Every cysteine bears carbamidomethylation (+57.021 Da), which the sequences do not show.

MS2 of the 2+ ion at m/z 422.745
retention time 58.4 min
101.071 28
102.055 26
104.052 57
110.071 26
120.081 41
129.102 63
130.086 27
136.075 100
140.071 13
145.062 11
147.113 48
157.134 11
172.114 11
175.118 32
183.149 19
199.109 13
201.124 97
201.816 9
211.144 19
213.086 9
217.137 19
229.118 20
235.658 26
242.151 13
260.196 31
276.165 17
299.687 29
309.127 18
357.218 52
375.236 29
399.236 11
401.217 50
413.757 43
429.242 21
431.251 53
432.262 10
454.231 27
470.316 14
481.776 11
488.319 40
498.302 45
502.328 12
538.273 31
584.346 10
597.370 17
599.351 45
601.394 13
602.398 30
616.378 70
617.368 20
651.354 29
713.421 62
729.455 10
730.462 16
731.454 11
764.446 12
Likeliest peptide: DLQLVTR [very high, 99%]
Molecular formula: C36H65N11O12 | Calculated monoisotopic mass: 843.4814 Da | Explained intensity: 31% | Bond coverage: 6 of 6 | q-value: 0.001
Fragment ions:
101.071 28 <Q immonium>
102.055 26 <none>
104.052 57 <none>
110.071 26 <none>
120.081 41 <none>
129.102 63 <none>
130.086 27 <none>
136.075 100 <none>
140.071 13 <none>
145.062 11 <none>
147.113 48 <none>
157.134 11 <none>
172.114 11 <none>
175.118 32 <y1+>
183.149 19 <none>
199.109 13 <none>
201.124 97 <a2+>
201.816 9 <none>
211.144 19 <none>
213.086 9 <none>
217.137 19 <none>
229.118 20 <b2+>
235.658 26 <y4-H2O++>
242.151 13 <none>
260.196 31 <none>
276.165 17 <y2+>
299.687 29 <y5-H2O++>
309.127 18 <none>
357.218 52 <y3-H2O+>
375.236 29 <y3+>
399.236 11 <none>
401.217 50 <none>
413.757 43 <none>
429.242 21 <none>
431.251 53 <none>
432.262 10 <none>
454.231 27 <none>
470.316 14 <y4-H2O+>
481.776 11 <none>
488.319 40 <y4+>
498.302 45 <none>
502.328 12 <none>
538.273 31 <none>
584.346 10 <none>
597.370 17 <none>
599.351 45 <y5-NH3+>
601.394 13 <none>
602.398 30 <none>
616.378 70 <y5+>
617.368 20 <none>
651.354 29 <none>
713.421 62 <none>
729.455 10 <y6+>
730.462 16 <none>
731.454 11 <none>
764.446 12 <none>
Likely also present: LREVVETPLLHPER, charge 4, m/z 422.74; its peaks: b3+ 399.236, y3+ 401.217, b4+ 498.302, y4+ 538.273, b5+ 597.370, y5+ 651.354

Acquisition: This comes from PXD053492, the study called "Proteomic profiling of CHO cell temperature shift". The sample was prepared from Cricetulus griseus. Sample conditions: strain: CHO-K1 (monoclonal antibody producing); material: cells; medium: SFM-II; treatment: 37 °C (no shift). Proteins were digested with trypsin. These are HCD spectra acquired on Orbitrap Eclipse.